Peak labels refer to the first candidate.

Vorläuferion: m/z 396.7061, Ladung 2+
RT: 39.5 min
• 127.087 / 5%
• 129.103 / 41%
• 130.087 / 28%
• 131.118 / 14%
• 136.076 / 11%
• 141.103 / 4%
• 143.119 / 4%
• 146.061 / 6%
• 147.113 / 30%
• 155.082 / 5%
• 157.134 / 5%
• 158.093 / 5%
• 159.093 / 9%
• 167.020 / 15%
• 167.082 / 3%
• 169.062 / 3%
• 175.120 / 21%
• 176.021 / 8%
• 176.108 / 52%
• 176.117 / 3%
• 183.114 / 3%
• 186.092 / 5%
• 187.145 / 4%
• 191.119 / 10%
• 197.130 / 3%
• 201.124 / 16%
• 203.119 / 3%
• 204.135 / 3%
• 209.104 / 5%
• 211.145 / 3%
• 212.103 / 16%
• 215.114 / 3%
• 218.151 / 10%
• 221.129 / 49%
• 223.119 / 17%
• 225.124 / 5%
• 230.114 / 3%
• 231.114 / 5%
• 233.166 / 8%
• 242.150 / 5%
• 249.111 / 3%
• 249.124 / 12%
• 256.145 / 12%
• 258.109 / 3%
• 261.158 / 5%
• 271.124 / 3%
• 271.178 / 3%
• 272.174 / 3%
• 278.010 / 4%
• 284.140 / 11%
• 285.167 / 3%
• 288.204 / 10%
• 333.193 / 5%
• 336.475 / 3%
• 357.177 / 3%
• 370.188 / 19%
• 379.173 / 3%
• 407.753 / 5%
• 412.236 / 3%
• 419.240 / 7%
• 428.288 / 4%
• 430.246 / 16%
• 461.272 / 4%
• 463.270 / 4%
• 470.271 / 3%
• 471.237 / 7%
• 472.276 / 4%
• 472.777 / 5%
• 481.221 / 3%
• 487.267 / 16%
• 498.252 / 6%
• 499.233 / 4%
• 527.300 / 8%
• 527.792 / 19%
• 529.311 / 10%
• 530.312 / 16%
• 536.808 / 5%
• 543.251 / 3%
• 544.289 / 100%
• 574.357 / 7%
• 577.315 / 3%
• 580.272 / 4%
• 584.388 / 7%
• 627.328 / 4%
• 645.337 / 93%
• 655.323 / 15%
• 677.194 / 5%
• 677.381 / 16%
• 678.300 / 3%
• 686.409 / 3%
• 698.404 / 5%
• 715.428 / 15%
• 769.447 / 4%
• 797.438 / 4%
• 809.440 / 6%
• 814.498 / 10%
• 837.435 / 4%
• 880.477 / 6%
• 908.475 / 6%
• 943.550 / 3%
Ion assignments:
y1 +K: 147.113
y2 +W: 333.193
y3 +P: 430.246
y4 +G: 487.267
y5 +G: 544.289
y6 +T: 645.337
b2 +FT: 249.124
y1-H2O: 129.103
y1-NH3: 130.087
y3-H2O: 412.236
y6-H2O: 627.328
b2-H2O: 231.114
a2: 221.129
int GGP: 212.103
W immonium: 159.093
Rank 1: FTGGPWK (almost certain)
Molecular formula: C39H53N9O9
Monoisotopic mass: 791.3966 Da
Intensity explained: 42%
Cleavages seen: 6 of 6
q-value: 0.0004
From protein: Uncharacterized protein (CHLRE_02g092350v5, A8I9D0)
Location: 64-70
Taxon: Chlamydomonas reinhardtii
Precursor neutral mass: 791.398 Da
Probable co-eluting peptide: LQEVMRPLAK (3+), giving y2 218.151, b2 242.150, y4 428.288, y5 584.388, y6 715.428, y7 814.498

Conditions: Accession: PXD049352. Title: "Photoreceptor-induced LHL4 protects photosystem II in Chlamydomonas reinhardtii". Source organism: Chlamydomonas reinhardtii. Digestion was done with trypsin. MS/MS acquired on Orbitrap Exploris 480.